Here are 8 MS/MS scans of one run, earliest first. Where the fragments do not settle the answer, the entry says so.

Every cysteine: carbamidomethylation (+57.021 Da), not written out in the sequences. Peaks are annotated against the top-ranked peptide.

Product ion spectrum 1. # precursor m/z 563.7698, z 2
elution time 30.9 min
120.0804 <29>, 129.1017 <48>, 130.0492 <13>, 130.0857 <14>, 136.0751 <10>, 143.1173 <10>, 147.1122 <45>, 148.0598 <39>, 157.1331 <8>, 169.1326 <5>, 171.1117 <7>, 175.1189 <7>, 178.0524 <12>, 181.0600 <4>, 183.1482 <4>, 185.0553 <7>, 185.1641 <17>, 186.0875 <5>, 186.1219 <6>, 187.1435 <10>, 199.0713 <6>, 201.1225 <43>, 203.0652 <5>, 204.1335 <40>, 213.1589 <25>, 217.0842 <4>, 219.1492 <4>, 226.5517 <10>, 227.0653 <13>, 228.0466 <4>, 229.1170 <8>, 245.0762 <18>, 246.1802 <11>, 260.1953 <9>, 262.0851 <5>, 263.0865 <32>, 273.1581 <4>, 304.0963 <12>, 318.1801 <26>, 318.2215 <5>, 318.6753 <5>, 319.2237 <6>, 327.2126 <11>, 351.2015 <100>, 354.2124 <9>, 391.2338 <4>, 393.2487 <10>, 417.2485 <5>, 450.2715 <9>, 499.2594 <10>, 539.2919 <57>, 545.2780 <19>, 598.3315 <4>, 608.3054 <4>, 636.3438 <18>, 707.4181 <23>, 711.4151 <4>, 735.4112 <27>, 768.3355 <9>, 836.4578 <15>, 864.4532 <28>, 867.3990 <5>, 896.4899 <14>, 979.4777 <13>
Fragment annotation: y(1) (148.0598) | y(2) (263.0865) | b(2) (171.1117) | b(3) (327.2126) | b(5) (539.2919) | b(6) (636.3438) | b(6)^2 (318.6753) | b(7) (735.4112) | b(8) (864.4532) | b(9) (979.4777) | y(1)-H2O (130.0492) | y(2)-H2O (245.0762) | a(2) (143.1173) | a(7) (707.4181) | a(8) (836.4578)
Call: GIRPDPVEDE
Match probability: 0.99
Other contenders: nothing close
Chemical formula: C47H75N13O19
Source protein: Peroxiredoxin (Ferpe_0299, H9UA97)
Cleavage: one end was not made by the enzyme

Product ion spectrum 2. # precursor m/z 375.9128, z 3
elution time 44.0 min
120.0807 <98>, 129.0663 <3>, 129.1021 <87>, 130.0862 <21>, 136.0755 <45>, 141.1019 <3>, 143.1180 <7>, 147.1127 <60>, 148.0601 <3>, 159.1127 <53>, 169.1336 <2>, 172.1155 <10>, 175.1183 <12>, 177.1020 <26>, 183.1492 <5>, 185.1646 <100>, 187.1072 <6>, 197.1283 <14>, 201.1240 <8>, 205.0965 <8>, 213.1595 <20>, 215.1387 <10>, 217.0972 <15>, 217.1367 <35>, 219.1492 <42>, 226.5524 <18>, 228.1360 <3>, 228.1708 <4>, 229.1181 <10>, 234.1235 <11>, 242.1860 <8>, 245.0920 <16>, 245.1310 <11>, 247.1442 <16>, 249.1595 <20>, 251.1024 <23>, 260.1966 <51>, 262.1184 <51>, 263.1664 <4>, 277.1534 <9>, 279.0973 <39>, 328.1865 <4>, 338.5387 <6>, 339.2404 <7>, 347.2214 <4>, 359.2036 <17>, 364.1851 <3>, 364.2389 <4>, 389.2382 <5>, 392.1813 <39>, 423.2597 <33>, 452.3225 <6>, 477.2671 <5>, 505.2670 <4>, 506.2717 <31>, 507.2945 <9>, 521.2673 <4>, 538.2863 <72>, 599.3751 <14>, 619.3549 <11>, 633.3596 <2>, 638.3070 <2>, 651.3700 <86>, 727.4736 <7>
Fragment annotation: y(1) (148.0601) | y(3) (389.2382) | y(5) (599.3751) | y(6) (727.4736) | y(6)^2 (364.2389) | b(2) (187.1072) | a(2) (159.1127)
Call: SVIVKPLKIE
Match probability: 0.65
Other contenders: nothing close

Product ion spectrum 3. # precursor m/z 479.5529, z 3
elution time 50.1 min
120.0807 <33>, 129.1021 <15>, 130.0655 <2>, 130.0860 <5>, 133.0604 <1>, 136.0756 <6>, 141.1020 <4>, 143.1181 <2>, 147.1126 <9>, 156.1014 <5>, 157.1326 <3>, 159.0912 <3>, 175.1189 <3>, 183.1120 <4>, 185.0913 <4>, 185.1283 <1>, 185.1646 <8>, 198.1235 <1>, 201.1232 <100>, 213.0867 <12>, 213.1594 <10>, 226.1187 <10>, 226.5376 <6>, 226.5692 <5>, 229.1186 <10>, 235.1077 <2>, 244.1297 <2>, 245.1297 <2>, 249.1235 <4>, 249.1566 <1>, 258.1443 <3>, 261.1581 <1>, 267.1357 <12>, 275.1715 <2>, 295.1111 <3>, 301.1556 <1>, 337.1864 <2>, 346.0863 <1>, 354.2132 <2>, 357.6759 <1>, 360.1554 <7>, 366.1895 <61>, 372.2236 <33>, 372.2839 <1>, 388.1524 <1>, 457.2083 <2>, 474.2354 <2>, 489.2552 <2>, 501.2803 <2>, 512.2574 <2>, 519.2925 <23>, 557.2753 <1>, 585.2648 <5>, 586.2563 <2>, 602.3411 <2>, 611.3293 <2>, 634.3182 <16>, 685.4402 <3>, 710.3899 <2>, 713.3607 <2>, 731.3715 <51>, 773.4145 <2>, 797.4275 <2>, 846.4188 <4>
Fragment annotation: y(1) (175.1189) | y(4) (512.2574) | y(5) (611.3293) | y(6) (710.3899) | y(7) (797.4275) | a(2) (235.1077) | imm(F) (120.0807)
Call: FDDDFSVVHEAR
Match probability: 0.65
Other contenders: nothing close

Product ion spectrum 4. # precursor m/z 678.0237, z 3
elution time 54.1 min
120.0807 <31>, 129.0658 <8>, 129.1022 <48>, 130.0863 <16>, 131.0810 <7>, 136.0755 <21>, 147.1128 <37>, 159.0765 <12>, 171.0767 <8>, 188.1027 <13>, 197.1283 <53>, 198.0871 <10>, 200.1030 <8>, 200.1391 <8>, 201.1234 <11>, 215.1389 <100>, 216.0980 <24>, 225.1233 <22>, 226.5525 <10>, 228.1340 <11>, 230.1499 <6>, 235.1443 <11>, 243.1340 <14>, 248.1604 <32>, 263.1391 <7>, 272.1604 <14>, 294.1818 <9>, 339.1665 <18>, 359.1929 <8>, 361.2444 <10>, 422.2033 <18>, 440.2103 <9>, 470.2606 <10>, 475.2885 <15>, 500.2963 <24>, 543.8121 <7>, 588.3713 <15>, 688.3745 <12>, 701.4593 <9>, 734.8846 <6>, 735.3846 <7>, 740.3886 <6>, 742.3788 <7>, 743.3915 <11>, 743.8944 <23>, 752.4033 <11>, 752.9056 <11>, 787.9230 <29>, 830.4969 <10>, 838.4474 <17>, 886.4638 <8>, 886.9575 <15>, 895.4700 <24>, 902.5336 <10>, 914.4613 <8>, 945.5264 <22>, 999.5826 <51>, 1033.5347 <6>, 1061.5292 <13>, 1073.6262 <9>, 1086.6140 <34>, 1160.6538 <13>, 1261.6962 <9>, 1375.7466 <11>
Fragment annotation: y(1) (147.1128) | y(2) (248.1604) | y(3) (361.2444) | y(4) (475.2885) | y(5) (588.3713) | y(6) (701.4593) | y(7) (830.4969) | y(8) (945.5264) | y(9) (1073.6262) | y(10) (1160.6538) | y(11) (1261.6962) | y(12) (1375.7466) | y(12)^2 (688.3745) | y(13)^2 (752.4033) | y(14)^2 (787.9230) | y(15)^2 (838.4474) | y(16)^2 (895.4700) | b(2) (243.1340) | y(1)-H2O (129.1022) | y(1)-NH3 (130.0863) | y(2)-H2O (230.1499) | y(13)-NH3^2 (743.8944) | y(16)-H2O^2 (886.4638) | y(16)-NH3^2 (886.9575) | b(2)-H2O (225.1233) | b(3)-H2O (339.1665) | b(4)-H2O (440.2103) | a(2) (215.1389) | internal NT-CO (188.1027) | internal NT-H2O (198.0871) | internal AQ (200.1030) | internal LN-CO (200.1391) | internal NT (216.0980) | internal LN (228.1340) | internal ELLN (470.2606) | y(13)^2 isotope (752.9056)
Call: ELNTAQNTSKDELLNLTK
Match probability: 0.99
Other contenders: nothing close
Chemical formula: C85H146N24O33
Source protein: S-layer protein (Ferpe_0956, H9UC23)
Cleavage: one end was not made by the enzyme

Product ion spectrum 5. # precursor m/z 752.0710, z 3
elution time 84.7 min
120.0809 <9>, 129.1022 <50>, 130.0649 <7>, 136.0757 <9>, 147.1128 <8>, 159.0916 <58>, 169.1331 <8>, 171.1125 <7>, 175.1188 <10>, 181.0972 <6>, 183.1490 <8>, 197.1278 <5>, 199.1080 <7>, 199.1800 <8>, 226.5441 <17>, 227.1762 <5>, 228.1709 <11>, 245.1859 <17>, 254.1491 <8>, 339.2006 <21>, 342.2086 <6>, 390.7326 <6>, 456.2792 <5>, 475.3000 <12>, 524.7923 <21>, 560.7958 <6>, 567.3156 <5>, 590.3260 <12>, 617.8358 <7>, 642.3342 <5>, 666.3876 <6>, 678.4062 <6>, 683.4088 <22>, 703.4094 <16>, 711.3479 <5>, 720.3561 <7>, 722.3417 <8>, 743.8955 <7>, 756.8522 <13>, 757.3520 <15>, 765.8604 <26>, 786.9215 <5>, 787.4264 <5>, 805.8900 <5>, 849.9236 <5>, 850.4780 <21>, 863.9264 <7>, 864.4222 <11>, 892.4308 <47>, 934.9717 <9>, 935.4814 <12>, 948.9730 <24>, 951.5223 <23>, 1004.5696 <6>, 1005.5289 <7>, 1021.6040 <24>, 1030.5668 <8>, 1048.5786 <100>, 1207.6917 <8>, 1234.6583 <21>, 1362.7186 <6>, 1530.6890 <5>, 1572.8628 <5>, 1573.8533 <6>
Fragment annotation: y(2) (245.1859) | b(6) (678.4062) | b(11)^2 (560.7958) | b(12)^2 (642.3342) | b(13)^2 (722.3417) | b(14)^2 (765.8604) | b(16)^2 (863.9264) | b(17)^2 (892.4308) | b(18)^2 (948.9730) | b(19)^2 (1005.5289) | y(2)-H2O (227.1762) | b(14)-H2O^2 (756.8522) | b(14)-NH3^2 (757.3520) | internal PVG (254.1491) | imm(Y) (136.0757) | b(16)^2 isotope (864.4222)
Call: TRLGLHEGAGQYCSPVGLIIL
Match probability: 0.90
Other contenders: nothing close
Chemical formula: C100H164N28O29S
Source protein: Iron-only hydrogenase system regulator (Ferpe_0286, H9UA84)
Cleavage: one end was not made by the enzyme

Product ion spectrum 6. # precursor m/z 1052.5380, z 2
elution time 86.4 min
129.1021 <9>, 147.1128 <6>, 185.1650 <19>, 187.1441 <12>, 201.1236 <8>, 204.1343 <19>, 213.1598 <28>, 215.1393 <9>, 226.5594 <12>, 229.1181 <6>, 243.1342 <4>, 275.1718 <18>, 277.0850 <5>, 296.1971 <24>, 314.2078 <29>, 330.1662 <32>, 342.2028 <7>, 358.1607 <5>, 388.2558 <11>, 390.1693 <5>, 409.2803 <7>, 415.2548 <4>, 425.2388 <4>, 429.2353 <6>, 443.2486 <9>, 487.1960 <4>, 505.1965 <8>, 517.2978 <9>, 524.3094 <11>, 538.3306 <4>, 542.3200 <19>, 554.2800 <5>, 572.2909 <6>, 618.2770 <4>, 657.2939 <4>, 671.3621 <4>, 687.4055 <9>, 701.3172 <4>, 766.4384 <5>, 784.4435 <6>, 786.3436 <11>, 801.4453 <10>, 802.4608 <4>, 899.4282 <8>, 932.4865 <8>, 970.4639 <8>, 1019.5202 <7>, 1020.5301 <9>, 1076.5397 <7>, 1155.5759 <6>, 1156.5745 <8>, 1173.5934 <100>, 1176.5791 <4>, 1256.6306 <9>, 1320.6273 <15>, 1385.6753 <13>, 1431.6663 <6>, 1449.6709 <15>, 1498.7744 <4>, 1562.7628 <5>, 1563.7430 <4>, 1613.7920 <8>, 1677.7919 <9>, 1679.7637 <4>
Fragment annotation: y(1) (147.1128) | y(2) (204.1343) | y(3) (275.1718) | y(4) (388.2558) | y(5) (517.2978) | y(7) (687.4055) | y(8) (801.4453) | y(9) (932.4865) | y(10) (1019.5202) | y(11) (1076.5397) | y(12) (1173.5934) | y(13) (1320.6273) | y(14) (1449.6709) | y(15) (1562.7628) | y(16) (1677.7919) | b(2) (213.1598) | b(3) (314.2078) | b(5) (542.3200) | b(7) (784.4435) | y(1)-H2O (129.1021) | y(12)-H2O (1155.5759) | y(12)-NH3 (1156.5745) | y(13)-CH4SO (1256.6306) | y(14)-CH4SO (1385.6753) | y(14)-H2O (1431.6663) | y(16)-CH4SO (1613.7920) | b(3)-H2O (296.1971) | b(4)-H2O (409.2803) | b(5)-H2O (524.3094) | b(7)-H2O (766.4384) | a(2) (185.1650) | internal TI-CO (187.1441) | internal VT (201.1236) | internal TI (215.1393) | internal ID (229.1181) | internal IE (243.1342) | internal EM(+15.99) (277.0850) | internal TID (330.1662) | internal IDI (342.2028) | internal DIE (358.1607) | internal IEM(+15.99) (390.1693) | internal VTID (429.2353) | internal TIDI (443.2486) | internal PGSMN (487.1960) | internal DIEM(+15.99) (505.1965) | y(10) isotope (1020.5301)
Call: LVTIDIEM(+15.99)PGSMNGLELAGK
Match probability: 0.99
Other contenders: nothing close
Chemical formula: C90H154N22O31S2
Source protein: Response regulator with CheY-like receiver, AAA-type ATPase, and DNA-binding domains (Ferpe_1792, H9UEA2)
Cleavage: one end was not made by the enzyme

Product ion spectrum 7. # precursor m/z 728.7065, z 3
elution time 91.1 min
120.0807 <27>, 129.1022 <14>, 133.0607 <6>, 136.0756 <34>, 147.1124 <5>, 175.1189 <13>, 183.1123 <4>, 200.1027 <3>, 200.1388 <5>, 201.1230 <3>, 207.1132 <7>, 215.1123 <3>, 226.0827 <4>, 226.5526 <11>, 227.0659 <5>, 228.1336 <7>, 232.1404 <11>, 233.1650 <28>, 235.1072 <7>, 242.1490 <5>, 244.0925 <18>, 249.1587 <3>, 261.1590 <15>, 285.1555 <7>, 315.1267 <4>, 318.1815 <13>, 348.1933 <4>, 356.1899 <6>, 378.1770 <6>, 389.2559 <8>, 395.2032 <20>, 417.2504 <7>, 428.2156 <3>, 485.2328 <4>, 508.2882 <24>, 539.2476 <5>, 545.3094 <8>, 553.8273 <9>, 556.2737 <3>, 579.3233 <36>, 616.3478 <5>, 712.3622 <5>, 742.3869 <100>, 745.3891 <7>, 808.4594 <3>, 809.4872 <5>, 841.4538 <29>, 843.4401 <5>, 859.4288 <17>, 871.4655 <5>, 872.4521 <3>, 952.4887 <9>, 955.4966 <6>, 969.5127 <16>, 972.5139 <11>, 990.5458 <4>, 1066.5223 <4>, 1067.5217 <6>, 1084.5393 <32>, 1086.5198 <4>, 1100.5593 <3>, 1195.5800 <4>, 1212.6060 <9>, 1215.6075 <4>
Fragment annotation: y(1) (175.1189) | y(2) (232.1404) | y(3) (395.2032) | y(4) (508.2882) | y(5) (579.3233) | y(6) (742.3869) | y(7) (841.4538) | y(8) (969.5127) | y(9) (1084.5393) | y(10) (1212.6060) | b(2) (261.1590) | b(3) (318.1815) | b(4) (417.2504) | b(5) (545.3094) | b(6) (616.3478) | b(7) (745.3891) | b(8) (859.4288) | b(9) (972.5139) | b(10) (1100.5593) | b(11) (1215.6075) | y(2)-NH3 (215.1123) | y(3)-NH3 (378.1770) | y(8)-NH3 (952.4887) | y(9)-H2O (1066.5223) | y(9)-NH3 (1067.5217) | y(10)-NH3 (1195.5800) | b(9)-NH3 (955.4966) | a(2) (233.1650) | a(4) (389.2559) | internal QA (200.1027) | internal VQ-CO (200.1388) | internal YA-CO (207.1132) | internal EN-H2O (226.0827) | internal VQ (228.1336) | internal YA (235.1072) | internal LQ (242.1490) | internal EN (244.0925) | internal GVQ (285.1555) | internal YAL (348.1933) | internal NLQ (356.1899) | internal VQAE (428.2156) | internal ENLQ (485.2328) | imm(F) (120.0807) | imm(Y) (136.0756)
Call: FIGVQAENLQDQVYALYGR
Match probability: 0.99
Other contenders: nothing close
Chemical formula: C99H150N26O30
Source protein: Outer membrane protein beta-barrel domain-containing protein (Ferpe_0628, H9UB64)
Cleavage: one end was not made by the enzyme

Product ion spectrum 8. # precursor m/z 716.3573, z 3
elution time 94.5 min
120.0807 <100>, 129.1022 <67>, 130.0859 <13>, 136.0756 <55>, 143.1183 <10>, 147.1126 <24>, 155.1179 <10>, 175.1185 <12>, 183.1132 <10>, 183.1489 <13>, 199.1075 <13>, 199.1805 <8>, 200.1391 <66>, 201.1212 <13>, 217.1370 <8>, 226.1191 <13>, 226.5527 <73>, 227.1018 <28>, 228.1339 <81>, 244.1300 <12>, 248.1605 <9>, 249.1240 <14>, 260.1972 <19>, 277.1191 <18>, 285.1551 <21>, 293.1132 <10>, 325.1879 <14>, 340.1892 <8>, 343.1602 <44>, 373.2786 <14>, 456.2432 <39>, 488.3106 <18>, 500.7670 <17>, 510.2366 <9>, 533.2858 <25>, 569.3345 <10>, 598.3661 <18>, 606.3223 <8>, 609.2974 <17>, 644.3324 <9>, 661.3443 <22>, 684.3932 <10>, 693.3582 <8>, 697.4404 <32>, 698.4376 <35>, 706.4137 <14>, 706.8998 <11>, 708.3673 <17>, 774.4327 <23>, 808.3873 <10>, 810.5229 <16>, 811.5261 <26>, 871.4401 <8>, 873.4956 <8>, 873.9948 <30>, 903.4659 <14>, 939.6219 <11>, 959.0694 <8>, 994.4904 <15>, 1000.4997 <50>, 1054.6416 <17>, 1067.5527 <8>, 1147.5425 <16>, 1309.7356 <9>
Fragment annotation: y(1) (175.1185) | y(5) (533.2858) | y(6) (661.3443) | y(7) (774.4327) | y(8) (903.4659) | y(9)^2 (500.7670) | b(5) (510.2366) | b(6) (609.2974) | b(7) (708.3673) | b(8) (871.4401) | b(10) (1147.5425) | a(2) (201.1212) | internal PEL (340.1892) | imm(F) (120.0807) | imm(Y) (136.0756)
Call: DIGSHVVYEFPELQGIMGR
Match probability: 0.99
Other contenders: nothing close
Chemical formula: C96H147N25O29S
Source protein: Glycine--tRNA ligase beta subunit (glyS, H9UCQ5)
Cleavage: one end was not made by the enzyme

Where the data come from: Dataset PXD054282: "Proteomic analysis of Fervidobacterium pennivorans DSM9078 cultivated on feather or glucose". Derived from Fervidobacterium pennivorans DSM 9078. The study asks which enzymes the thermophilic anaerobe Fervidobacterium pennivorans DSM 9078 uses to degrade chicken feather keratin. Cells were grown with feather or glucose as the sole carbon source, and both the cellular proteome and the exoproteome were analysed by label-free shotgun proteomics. Sample conditions: strain: DSM 9078; genome: CP003260. For digestion, trypsin was used. Run on Orbitrap Exploris 480.